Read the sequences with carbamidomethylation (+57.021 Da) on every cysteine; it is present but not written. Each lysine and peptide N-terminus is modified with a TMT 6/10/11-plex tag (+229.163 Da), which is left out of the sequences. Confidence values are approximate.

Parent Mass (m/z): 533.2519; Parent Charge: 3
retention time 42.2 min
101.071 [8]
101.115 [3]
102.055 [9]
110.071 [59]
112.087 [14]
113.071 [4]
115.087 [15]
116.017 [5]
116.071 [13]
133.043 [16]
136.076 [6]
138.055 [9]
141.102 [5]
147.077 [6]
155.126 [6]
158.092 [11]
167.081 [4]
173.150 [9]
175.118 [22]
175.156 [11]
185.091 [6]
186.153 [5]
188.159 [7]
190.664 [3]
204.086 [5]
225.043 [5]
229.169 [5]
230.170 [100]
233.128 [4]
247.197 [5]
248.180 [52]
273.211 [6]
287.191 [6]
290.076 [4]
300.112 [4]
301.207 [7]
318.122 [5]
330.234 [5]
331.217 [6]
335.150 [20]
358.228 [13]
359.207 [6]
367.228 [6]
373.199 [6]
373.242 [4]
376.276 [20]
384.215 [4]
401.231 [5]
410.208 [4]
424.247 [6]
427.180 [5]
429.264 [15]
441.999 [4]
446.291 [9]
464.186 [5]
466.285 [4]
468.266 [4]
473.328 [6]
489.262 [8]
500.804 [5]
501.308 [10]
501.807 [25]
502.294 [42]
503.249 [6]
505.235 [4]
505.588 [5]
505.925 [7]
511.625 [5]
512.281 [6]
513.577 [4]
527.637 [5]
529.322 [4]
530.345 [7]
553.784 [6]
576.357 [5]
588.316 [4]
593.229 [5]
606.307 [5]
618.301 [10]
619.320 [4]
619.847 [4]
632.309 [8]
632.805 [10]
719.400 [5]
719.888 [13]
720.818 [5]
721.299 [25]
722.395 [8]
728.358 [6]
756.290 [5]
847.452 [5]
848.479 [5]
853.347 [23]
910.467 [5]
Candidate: GAACRPYEECR (confidence 0.99)
Elemental formula: C62[13C]4H105N20[15N]O21S2 | Calculated monoisotopic mass: 1596.7340 Da | Mass error: -0.1 ppm | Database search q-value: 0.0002 | From protein: Fc gamma binding protein (FCGBP, A0A3Q2I7S8) | Position in protein: 2127-2137 | Organism: Equus caballus | Observed mass: 1596.734 Da | Peptide ends: one end was not made by the enzyme
Marked peaks: 175.118 (y1); 335.150 (y2); 464.186 (y3); 593.229 (y4); 756.290 (y5); 853.347 (y6); 427.180 (y6(2+)); 505.235 (y7(2+)); 287.191 (b1); 358.228 (b2); 429.264 (b3); 373.199 (b5(2+)); 632.309 (b9(2+)); 158.092 (y1-NH3); 318.122 (y2-NH3); 728.358 (b5-NH3); 330.234 (a2); 102.055 (Imm-E); 112.087 (Imm-R-NH3); 133.043 (Imm-C(cam)); 136.076 (Imm-Y); 230.170 (intact tag); 632.805 (b9(2+) isotope)

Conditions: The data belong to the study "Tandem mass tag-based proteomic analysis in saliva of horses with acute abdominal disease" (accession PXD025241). The sample comes from Equus caballus. Sample details: material: saliva; mixed conditions: acute abdominal disease and healthy horses with pooled internal standard. Proteolytic enzyme: trypsin. Note that the instrument was Q Exactive Plus.